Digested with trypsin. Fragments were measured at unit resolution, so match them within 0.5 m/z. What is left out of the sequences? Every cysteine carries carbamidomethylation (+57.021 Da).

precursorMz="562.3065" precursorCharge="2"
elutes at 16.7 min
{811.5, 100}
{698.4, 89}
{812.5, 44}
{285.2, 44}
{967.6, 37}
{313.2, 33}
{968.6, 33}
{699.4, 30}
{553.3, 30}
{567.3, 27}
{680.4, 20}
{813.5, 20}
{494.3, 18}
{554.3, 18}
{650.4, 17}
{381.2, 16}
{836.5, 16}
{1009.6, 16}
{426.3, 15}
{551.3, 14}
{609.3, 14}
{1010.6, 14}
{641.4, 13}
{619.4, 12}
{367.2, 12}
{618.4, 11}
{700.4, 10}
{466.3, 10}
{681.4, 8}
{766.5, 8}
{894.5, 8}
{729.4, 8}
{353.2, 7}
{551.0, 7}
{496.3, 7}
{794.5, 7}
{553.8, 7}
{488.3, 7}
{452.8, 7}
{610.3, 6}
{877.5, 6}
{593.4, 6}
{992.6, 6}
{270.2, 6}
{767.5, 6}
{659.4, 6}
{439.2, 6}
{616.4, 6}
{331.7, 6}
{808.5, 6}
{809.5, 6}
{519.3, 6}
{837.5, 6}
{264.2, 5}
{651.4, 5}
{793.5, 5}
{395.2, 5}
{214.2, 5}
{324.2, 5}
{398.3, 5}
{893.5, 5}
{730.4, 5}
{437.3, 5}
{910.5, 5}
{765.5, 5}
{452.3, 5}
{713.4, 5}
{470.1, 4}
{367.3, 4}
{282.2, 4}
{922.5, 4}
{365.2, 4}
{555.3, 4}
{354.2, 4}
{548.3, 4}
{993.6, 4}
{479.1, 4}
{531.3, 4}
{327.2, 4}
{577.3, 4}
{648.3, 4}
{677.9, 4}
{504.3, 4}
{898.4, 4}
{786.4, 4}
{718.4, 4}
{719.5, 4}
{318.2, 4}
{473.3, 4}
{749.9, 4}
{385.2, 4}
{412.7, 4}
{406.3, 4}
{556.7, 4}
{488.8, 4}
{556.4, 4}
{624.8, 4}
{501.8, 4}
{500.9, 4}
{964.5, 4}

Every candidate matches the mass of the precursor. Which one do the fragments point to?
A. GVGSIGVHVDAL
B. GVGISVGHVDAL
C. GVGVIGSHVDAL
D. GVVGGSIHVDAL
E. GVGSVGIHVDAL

GVGVIGSHVDAL (C). Count the b and y ions that match: 9 for A, 8 for B, 13 for C, 8 for D and 8 for E.

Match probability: 0.98
Peak assignments:
b3: 214.2
a4: 285.2
b4: 313.2
y3: 318.2
a5: 398.3
b5: 426.3
precursor-H2O++: 553.3
y5: 554.3
y5 isotope: 555.3
y6: 641.4
y7-H2O: 680.4
y7-H2O isotope: 681.4
y7: 698.4
y7 isotope: 699.4
y8-H2O: 793.5
y8: 811.5
y8 isotope: 812.5
y9: 910.5
y10: 967.6
b11: 992.6
b11 isotope: 993.6